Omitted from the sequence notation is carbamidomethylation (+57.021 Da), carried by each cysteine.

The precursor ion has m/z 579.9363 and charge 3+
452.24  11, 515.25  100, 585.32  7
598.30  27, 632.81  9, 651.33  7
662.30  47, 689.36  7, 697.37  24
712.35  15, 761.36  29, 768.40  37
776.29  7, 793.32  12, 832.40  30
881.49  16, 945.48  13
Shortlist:
- SYANNNELAVM(+15.99)PQDR: very likely
Chemical formula: C71H112N22O27S
Precursor mass error: +4.8 ppm
Cleavages seen: 5 of 14
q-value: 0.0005
Order not fixed by the main ion series: S1-E7, P12-R15
Peak annotations: y4 = 515.25, y5-CH4SO = 598.30, y5 = 662.30, y6 = 761.36, y7-CH4SO = 768.40, b7-NH3 = 776.29, b7 = 793.32, y7 = 832.40, y8-CH4SO = 881.49, y8 = 945.48

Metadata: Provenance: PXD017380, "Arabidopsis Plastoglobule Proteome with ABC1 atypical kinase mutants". Species sampled: Arabidopsis thaliana. Sample details: strain: Col-0; time: 2.5 weeks growth; medium: soil, 16 hour photoperiod. Digestion of the proteins employed trypsin. MS used: Q Exactive.